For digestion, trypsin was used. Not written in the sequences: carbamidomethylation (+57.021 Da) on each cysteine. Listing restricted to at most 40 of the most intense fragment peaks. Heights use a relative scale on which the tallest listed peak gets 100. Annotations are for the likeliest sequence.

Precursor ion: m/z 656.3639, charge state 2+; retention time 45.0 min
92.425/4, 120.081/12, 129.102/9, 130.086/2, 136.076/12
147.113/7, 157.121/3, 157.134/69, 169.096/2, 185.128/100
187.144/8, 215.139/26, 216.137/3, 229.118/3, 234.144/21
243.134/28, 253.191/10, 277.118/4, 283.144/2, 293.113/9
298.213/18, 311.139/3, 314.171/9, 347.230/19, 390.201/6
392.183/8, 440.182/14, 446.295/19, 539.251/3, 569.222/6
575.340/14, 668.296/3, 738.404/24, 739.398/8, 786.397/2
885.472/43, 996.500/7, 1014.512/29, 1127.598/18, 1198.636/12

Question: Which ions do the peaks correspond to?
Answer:
147.113: y1+ +K
234.144: y2+ +S
347.230: y3+ +L
446.295: y4+ +V
575.340: y5+ +E
738.404: y6+ +Y
885.472: y7+ +F
1014.512: y8+ +E
1127.598: y9+ +L
1198.636: y10+ +A
185.128: b2+ +IA
298.213: b3+ +L
129.102: y1-H2O+
130.086: y1-NH3+
216.137: y2-H2O+
996.500: y8-H2O+
157.134: a2+
215.139: LE-CO internal
229.118: EV internal
243.134: LE internal
277.118: EF internal
283.144: FY-CO internal
293.113: YE internal
311.139: FY internal
314.171: ALE internal
390.201: LEF internal
392.183: YEV internal
440.182: EFY internal
539.251: FYEV internal
569.222: EFYE internal
120.081: imm F
136.076: imm Y

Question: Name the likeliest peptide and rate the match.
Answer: IALEFYEVLSK (confidence 99%)